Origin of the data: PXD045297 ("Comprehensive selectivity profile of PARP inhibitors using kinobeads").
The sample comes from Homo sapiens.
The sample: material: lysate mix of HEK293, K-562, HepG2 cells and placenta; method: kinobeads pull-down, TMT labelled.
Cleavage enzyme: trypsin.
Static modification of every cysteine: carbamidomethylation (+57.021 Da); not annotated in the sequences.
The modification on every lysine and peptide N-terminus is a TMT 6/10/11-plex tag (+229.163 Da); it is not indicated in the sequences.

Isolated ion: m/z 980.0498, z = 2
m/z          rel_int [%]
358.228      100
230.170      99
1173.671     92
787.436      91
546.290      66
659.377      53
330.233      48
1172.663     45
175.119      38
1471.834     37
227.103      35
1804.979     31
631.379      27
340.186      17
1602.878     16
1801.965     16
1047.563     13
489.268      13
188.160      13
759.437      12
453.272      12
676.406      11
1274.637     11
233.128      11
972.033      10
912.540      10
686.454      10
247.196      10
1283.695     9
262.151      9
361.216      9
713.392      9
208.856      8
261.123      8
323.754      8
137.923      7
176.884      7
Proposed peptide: QMGLQPYPEILVVSR
Posterior probability: 0.99
PTMs: only the fixed ones
Molecular formula: C86[13C]4H148N21[15N]O24S
Theoretical neutral mass: 1958.0862 Da
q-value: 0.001
Protein match: Receptor-interacting serine/threonine-protein kinase 2 (RIPK2, O43353)
Location: 514-528
Measured neutral mass: 1958.085 Da
Interpreted peaks:
175.119,y1
262.151,y2
361.216,y3
686.454,y6
912.540,y8
1172.663,y10
358.228,b1
489.268,b2
546.290,b3
659.377,b4
787.436,b5
1047.563,b7
1283.695,y11-NH3
330.233,a1
631.379,a4
759.437,a5
227.103,PE internal
233.128,PY-CO internal
261.123,PY internal
340.186,PEI internal
453.272,PEIL internal
230.170,intact tag